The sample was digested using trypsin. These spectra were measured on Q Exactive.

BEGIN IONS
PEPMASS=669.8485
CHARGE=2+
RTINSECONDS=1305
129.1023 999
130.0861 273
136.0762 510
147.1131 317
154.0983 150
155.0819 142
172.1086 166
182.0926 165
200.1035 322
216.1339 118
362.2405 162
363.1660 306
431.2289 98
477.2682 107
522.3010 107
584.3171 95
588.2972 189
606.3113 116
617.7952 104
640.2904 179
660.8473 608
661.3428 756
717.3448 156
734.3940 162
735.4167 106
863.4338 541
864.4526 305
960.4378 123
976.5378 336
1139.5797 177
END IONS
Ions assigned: y1 +K = 147.11; y3 +SK = 362.24; y4 +D = 477.27; y5 +E = 606.31; y8 +IEK = 976.54; b2 +QA = 200.10; b3 +Y = 363.17; y1-H2O = 129.10; y1-NH3 = 130.09; y5-H2O = 588.30; b2-H2O = 182.09; b8-NH3 = 960.44; a2 = 172.11; precursor-H2O 2+ = 660.85; precursor-NH3 2+ = 661.34; int. SK = 216.13; imm Y = 136.08
Call: QAYIEKEDSKK
Confidence: 99%
PTMs: none
Elemental formula: C58H95N15O21
Calculated mass: 1337.6827 Da
Mass error: -0.2 ppm
Cleavages seen: 6 of 10
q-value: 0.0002
Stretches of unproven order: Q1-A2, I4-K6, S9-K10